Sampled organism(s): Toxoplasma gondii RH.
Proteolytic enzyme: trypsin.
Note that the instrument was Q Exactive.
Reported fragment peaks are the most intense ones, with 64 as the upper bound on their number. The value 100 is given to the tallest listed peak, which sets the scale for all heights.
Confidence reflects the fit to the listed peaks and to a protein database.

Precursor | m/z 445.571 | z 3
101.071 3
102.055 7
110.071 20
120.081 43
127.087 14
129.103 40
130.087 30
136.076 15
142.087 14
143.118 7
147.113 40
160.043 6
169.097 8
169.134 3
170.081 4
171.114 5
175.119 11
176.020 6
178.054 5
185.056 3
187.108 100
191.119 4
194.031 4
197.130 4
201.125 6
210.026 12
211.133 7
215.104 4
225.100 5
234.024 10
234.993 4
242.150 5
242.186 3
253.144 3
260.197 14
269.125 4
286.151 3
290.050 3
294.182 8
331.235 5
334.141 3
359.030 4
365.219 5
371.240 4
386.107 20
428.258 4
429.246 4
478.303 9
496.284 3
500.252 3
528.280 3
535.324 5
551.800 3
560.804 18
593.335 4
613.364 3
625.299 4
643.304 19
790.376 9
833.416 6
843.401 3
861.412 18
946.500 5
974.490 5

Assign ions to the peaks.
147.113 y(1), 260.197 y(2), 331.235 y(3), 478.303 y(4), 593.335 y(5), 496.284 y(8)^2, 560.804 y(9)^2, 215.104 b(2), 500.252 b(4), 129.103 y(1)-18, 130.087 y(1)-17, 242.186 y(2)-18, 551.800 y(9)-18^2, 187.108 a(2), 286.151 internal ER, 334.141 internal DFA, 528.280 internal ERLE, 102.055 Imm-E, 120.081 Imm-F

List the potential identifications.
DVERLEDFALK
Probability: 0.99